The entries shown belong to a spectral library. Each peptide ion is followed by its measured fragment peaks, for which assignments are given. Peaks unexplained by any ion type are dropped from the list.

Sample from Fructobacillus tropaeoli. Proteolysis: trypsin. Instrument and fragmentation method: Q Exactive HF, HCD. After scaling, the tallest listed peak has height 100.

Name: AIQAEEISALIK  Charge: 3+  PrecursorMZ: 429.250
60.0451 = 6 imm S
74.0607 = 2 y1^2
84.0449 = 11 imm E-H2O
84.0813 = 8 imm K-NH3
86.0969 = 100 imm L/I
101.0712 = 6 imm Q
102.0554 = 14 imm E
129.1024 = 8 y1-H2O
130.0864 = 5 y1-NH3
131.0816 = 3 internal SA-CO
147.1127 = 11 y1
157.1335 = 19 a2
159.0761 = 3 internal SA
183.0765 = 2 internal AE-H2O
185.1286 = 9 b2
199.1803 = 11 internal LI-CO
200.1031 = 2 internal QA
201.0867 = 2 internal AE
201.1232 = 4 internal IS
227.1753 = 7 internal LI
241.0803 = 3 internal EE-H2O
242.1505 = 1 internal IQ
254.1499 = 2 internal ISA-H2O
259.0929 = 2 internal EE
260.1966 = 9 y2
272.1598 = 11 internal ISA
298.2126 = 2 internal ALI
312.1192 = 2 internal AEE-H2O
313.1868 = 7 b3
329.1472 = 2 internal QAE
330.1284 = 1 internal AEE
373.2809 = 3 y3
384.2237 = 2 b4
385.2428 = 2 internal ISAL
444.3157 = 5 y4
458.1853 = 1 internal QAEE
513.2643 = 1 b5
531.3497 = 14 y5
644.4344 = 3 y6
Posterior probability: 99%

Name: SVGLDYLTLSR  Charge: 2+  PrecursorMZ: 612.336
60.0450 = 3 a1
72.0814 = 28 imm V
86.0969 = 27 imm L/I
88.0399 = 1 imm D
136.0758 = 7 imm Y
143.1180 = 12 internal GL-CO
159.1128 = 100 a2
171.1129 = 5 internal GL
175.1185 = 5 y1
183.1131 = 1 internal LS-H2O
187.1078 = 30 b2
187.1444 = 1 internal LT-CO
201.1230 = 1 internal LS
215.1386 = 1 internal LT
229.1187 = 1 internal LD
244.1290 = 24 b3
245.1294 = 2 b3 13C
262.1510 = 3 y2
279.0975 = 1 internal DY
286.1399 = 5 internal GLD
329.2173 = 4 a4
357.2137 = 1 b4
375.2345 = 4 y3
392.1819 = 2 internal LDY
454.2319 = 1 b5-H2O
476.2827 = 12 y4
589.3680 = 10 y5
752.4282 = 7 y6
867.4490 = 3 y7
1037.5696 = 1 y9
Posterior probability: 99%

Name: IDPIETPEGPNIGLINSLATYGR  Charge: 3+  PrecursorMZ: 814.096
70.0658 = 31 imm P
74.0607 = 2 imm T
84.0450 = 1 imm E-H2O
86.0969 = 100 imm L/I
87.0558 = 3 imm N
102.0554 = 3 imm E
136.0757 = 4 imm Y
171.1135 = 2 internal IG
175.1193 = 5 y1
183.1492 = 12 internal PI-CO
200.1397 = 3 internal NI-CO
201.1229 = 4 a2
202.0838 = 2 internal NS
211.1440 = 9 internal PI
212.1028 = 7 internal PN
213.0872 = 2 internal DP
227.1039 = 2 internal PE
228.1338 = 6 internal NI
229.1174 = 4 b2
232.1407 = 5 y2
269.1246 = 2 internal GPN
284.1237 = 2 internal PEG
298.1765 = 1 a3
315.1685 = 2 internal INS
326.1728 = 6 b3
340.1861 = 10 internal PIE
382.2082 = 2 internal GPNI
395.2019 = 4 y3
411.2614 = 2 a4
439.2525 = 3 b4
441.2345 = 5 y8^2
455.2155 = 3 internal DPIE
495.2230 = 3 internal PEGPN
496.2510 = 7 y4
567.2880 = 14 y5
608.3085 = 2 internal PEGPNI
651.3404 = 2 b6-H2O
669.3472 = 4 b6
680.3749 = 5 y6
767.4070 = 3 y7
881.4460 = 2 y8
Posterior probability: 99%

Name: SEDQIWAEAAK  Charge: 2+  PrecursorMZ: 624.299
60.0451 = 19 a1
84.0450 = 9 imm E-H2O
84.0814 = 13 imm K-NH3
86.0970 = 100 imm L/I
88.0398 = 6 imm D
101.0712 = 14 imm Q
102.0553 = 7 imm E
115.0869 = 6 internal AA-CO
129.1023 = 29 y1-H2O
130.0862 = 10 y1-NH3
143.0815 = 8 internal AA
147.1129 = 24 y1
159.0919 = 10 imm W
189.0870 = 79 a2
200.1389 = 7 y2-H2O
201.0872 = 4 internal AE
201.1226 = 7 y2-NH3
217.0818 = 61 b2
218.1501 = 16 y2
242.1501 = 4 internal QI
244.0927 = 36 internal DQ
258.1256 = 4 internal WA
272.1247 = 6 internal AEA
289.1864 = 21 y3
332.1105 = 17 b3
357.1762 = 9 internal DQI
418.2295 = 16 y4
442.1584 = 4 b4-H2O
443.1386 = 4 b4-NH3
458.2026 = 7 internal WAEA
460.1706 = 13 b4
489.2660 = 29 y5
675.3453 = 38 y6
788.4312 = 5 y7
Posterior probability: 99%